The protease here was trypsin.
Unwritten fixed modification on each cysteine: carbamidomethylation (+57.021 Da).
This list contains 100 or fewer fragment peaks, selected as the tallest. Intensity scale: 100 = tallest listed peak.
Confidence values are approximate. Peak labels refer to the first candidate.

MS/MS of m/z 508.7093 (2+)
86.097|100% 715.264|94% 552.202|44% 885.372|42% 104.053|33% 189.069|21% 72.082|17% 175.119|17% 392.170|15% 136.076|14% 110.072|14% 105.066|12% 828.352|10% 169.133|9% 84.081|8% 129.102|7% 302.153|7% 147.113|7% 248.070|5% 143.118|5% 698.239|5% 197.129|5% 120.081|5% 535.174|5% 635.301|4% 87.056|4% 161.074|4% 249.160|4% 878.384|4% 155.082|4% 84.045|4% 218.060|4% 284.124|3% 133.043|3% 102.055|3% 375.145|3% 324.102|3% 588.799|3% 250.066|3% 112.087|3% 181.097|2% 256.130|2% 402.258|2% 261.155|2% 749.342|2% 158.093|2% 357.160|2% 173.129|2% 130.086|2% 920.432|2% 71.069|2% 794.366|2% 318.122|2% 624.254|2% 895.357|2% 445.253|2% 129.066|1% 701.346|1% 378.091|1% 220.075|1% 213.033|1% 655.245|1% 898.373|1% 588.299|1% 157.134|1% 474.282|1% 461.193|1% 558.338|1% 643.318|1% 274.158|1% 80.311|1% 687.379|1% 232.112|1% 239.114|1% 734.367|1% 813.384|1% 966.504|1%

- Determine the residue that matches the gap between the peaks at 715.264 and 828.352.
  Observed 113.088, residue mass 113.084, matched to leucine or isoleucine (L/I).

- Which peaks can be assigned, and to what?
  imm(L/I) (86.097), imm(M) (104.053), imm(R-NH3) (112.087), imm(C(cam)) (133.043), imm(Y) (136.076), y1-NH3 (158.093), a2 (161.074), y1 (175.119), b2 (189.069), internal CG (218.060), a3 (274.158), b3 (302.153), y2-NH3 (318.122), internal YC (324.102), y3-NH3 (375.145), internal CGC (378.091), y3 (392.170), y4-NH3 (535.174), y4 (552.202), y5-NH3 (698.239), y5 (715.264), y6 (828.352), y7 (885.372)

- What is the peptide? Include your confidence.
  MGIYCGCR
Probability correct: 0.99
Alternatives: none in contention

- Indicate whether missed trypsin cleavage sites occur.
  There are none.

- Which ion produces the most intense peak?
  m/z 86.097: imm(L/I), the immonium ion of leucine or isoleucine.